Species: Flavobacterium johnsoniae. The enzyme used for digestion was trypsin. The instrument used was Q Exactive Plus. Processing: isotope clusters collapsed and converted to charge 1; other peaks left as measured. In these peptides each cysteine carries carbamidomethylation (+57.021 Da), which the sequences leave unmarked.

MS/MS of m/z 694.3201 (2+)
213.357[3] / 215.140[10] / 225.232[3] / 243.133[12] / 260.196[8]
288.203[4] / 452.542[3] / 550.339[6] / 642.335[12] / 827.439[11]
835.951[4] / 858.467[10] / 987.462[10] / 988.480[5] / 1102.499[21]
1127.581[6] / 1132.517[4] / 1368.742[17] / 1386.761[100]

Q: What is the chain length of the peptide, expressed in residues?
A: The peptide has 11 residues.

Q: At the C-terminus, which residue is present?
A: It is arginine (R).

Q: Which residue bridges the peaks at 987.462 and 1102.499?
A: Measured gap 115.037 versus residue mass 115.027: a match to aspartate (D).

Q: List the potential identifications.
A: GDLDCNYYVLR
Match confidence: firm, 99%

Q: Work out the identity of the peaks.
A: 288.203 [y2], 550.339 [y4], 827.439 [y6], 987.462 [y7], 1102.499 [y8]

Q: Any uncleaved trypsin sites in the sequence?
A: There are none.

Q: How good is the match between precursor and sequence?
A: Calc. m/z 694.3192, error +1.3 ppm.